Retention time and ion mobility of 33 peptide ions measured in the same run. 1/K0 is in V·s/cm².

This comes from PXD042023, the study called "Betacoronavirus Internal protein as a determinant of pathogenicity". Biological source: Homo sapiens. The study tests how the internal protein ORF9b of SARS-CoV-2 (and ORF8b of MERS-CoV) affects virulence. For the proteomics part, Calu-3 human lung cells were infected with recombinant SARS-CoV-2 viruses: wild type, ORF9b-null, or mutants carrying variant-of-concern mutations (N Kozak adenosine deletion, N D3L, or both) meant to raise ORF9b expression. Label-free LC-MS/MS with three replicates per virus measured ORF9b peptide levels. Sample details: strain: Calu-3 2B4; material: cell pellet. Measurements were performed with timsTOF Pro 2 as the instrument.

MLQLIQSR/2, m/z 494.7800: 30.4 min, 1/K0 0.843
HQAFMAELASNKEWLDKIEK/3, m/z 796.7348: 39.1 min, 1/K0 1.056
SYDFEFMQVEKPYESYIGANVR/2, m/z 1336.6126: 46.1 min, 1/K0 1.388
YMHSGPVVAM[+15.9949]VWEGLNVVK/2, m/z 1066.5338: 44.0 min, 1/K0 1.209
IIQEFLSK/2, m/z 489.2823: 31.4 min, 1/K0 0.823
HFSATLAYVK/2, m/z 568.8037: 25.0 min, 1/K0 0.886
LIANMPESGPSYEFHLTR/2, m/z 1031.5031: 38.9 min, 1/K0 1.199
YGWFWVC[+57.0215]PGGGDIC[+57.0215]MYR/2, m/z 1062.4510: 51.1 min, 1/K0 1.188
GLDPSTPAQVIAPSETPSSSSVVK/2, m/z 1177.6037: 38.0 min, 1/K0 1.246
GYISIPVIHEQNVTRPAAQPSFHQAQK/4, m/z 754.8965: 33.7 min, 1/K0 0.999
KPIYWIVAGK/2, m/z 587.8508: 32.7 min, 1/K0 0.919
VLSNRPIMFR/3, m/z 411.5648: 25.4 min, 1/K0 0.754
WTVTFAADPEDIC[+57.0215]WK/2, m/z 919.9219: 47.9 min, 1/K0 1.111
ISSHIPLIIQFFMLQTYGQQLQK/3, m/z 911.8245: 55.9 min, 1/K0 1.029
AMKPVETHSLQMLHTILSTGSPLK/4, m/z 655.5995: 41.7 min, 1/K0 0.910
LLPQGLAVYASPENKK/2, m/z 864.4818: 34.1 min, 1/K0 1.205
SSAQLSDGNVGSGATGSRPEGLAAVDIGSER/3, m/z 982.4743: 34.1 min, 1/K0 1.053
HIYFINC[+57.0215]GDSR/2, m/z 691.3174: 25.1 min, 1/K0 0.959
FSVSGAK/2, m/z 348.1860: 12.5 min, 1/K0 0.688
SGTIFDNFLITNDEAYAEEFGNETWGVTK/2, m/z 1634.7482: 55.3 min, 1/K0 1.507
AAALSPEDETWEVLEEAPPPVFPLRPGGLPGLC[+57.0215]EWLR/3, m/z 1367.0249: 56.9 min, 1/K0 1.264
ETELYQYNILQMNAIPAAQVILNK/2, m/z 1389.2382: 53.6 min, 1/K0 1.398
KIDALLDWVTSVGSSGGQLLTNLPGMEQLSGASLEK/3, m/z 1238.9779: 57.7 min, 1/K0 1.210
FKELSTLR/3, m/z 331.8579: 19.2 min, 1/K0 0.724
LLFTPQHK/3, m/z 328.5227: 19.6 min, 1/K0 0.697
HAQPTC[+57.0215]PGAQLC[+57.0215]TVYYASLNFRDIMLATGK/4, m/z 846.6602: 49.2 min, 1/K0 1.048
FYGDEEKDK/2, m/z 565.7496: 10.6 min, 1/K0 0.881
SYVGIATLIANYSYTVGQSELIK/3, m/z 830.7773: 54.7 min, 1/K0 1.087
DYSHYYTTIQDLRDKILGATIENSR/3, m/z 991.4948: 48.0 min, 1/K0 1.112
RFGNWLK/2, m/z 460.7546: 23.1 min, 1/K0 0.810
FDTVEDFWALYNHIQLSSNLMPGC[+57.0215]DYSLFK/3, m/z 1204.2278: 56.8 min, 1/K0 1.107
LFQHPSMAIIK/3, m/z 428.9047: 31.4 min, 1/K0 0.806
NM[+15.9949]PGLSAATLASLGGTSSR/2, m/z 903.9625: 38.6 min, 1/K0 1.117